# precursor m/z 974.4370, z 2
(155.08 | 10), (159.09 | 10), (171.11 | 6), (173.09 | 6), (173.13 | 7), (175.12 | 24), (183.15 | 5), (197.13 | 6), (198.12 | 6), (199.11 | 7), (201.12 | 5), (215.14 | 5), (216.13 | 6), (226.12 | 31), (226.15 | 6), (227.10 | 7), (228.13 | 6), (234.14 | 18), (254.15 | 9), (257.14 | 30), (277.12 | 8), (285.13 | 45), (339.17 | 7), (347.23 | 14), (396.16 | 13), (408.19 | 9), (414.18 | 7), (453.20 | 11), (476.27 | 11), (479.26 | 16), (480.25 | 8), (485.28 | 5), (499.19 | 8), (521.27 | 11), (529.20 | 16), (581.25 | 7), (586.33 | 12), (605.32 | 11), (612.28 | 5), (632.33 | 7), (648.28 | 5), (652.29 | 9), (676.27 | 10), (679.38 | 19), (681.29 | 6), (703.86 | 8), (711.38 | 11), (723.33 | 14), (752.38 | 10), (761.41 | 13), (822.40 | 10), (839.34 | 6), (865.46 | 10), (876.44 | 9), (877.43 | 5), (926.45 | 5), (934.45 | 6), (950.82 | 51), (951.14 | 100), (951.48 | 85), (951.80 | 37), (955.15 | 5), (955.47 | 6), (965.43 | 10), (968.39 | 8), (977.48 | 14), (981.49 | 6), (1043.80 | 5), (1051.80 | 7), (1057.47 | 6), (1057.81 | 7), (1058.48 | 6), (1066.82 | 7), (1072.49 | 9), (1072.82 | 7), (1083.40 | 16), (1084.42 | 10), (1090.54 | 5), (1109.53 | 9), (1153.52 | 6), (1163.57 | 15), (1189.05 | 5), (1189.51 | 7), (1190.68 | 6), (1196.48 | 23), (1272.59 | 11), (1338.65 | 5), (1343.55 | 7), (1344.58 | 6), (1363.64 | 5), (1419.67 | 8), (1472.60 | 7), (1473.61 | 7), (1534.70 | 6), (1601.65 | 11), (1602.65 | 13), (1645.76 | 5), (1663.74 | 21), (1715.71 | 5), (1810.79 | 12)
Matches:
1) HFEDFYEDLFEELSK 65%
2) HFEDFYEDIFEELSK 30%
The I/L forms fit the peaks equally well.
Measured neutral mass: 1946.859 Da
Annotation for the first candidate: y2-H2O 216.13, y2 234.14, a2 257.14, b2 285.13, y3 347.23, b3-H2O 396.16, b3 414.18, y4 476.27, b4 529.20, y5 605.32, a5 648.28, b5 676.27, y6 752.38, b6 839.34, y7 865.46, precursor-H2O++ 965.43, b7 968.39, b8 1083.40, y9 1109.53, b9 1196.48, y10 1272.59, b10 1343.55, y11 1419.67, b11 1472.60, b11 isotope 1473.61, y12 1534.70, b12 1601.65, b12 isotope 1602.65, y13 1663.74, y14 1810.79

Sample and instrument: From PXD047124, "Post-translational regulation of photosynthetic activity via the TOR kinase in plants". organism=Nicotiana benthamiana. Digestion: trypsin. Fragment spectra were generated by HCD and measured on Q Exactive.